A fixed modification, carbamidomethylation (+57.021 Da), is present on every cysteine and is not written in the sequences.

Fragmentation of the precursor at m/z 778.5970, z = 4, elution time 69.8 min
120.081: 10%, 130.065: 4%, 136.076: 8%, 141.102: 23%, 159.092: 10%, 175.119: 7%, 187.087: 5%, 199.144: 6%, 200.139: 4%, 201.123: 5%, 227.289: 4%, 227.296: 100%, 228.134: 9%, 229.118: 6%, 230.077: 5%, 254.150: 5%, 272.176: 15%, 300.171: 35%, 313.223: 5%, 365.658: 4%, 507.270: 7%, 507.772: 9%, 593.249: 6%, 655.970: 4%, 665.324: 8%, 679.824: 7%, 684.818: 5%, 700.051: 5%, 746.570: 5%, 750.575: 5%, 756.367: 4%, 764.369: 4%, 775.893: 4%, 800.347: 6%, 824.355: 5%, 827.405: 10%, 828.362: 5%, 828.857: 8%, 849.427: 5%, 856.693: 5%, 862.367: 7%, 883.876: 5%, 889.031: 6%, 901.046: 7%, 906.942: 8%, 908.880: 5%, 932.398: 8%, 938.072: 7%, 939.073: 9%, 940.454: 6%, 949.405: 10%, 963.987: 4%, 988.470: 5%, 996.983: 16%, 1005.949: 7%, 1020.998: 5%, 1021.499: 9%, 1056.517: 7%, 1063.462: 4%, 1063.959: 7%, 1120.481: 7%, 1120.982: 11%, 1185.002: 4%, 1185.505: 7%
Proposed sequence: unknown
Measured neutral mass: 3110.359 Da

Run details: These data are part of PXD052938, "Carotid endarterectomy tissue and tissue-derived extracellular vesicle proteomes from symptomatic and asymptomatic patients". The specimen is from Homo sapiens. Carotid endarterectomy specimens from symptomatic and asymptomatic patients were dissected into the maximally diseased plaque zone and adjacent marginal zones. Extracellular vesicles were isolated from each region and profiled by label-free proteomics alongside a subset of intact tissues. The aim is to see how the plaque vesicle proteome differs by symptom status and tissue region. Digested with trypsin. The fragmentation method was HCD, and the measurements were made on Orbitrap Exploris 480.